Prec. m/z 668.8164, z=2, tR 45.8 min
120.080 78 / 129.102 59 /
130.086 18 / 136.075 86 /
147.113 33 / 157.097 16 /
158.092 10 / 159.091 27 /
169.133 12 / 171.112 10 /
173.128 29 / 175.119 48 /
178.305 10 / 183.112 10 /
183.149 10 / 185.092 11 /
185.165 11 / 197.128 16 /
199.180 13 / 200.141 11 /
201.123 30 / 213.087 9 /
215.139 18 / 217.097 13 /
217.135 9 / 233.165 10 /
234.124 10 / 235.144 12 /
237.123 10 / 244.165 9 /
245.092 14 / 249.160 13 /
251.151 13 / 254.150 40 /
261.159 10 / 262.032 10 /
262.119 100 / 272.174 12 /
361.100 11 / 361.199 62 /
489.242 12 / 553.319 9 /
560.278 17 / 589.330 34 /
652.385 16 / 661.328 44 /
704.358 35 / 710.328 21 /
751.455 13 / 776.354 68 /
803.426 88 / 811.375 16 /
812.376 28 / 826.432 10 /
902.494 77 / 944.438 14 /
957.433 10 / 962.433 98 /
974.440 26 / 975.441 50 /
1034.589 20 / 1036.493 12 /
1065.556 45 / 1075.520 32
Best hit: FNIWDTAGQER (confidence 99%)
Mods: none; Molecular formula: C59H85N17O19; Precursor error: -1.9 ppm; Matched intensity: 32%; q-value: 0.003
Annotated peaks:
m/z 120.08: F immonium
m/z 158.09: y1-NH3
m/z 159.09: W immonium
m/z 175.12: y1
m/z 234.12: a2
m/z 245.09: b2-NH3
m/z 262.12: b2
m/z 489.24: y4
m/z 560.28: y5
m/z 661.33: y6
m/z 776.35: y7
m/z 962.43: y8
m/z 1075.52: y9

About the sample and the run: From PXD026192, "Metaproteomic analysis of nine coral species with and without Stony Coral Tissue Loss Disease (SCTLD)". Sample conditions: organism: Meandrina meandrites; material: coral nubbin (tissue with skeleton). The enzyme used for digestion was trypsin. Which instrument? Orbitrap Fusion Lumos.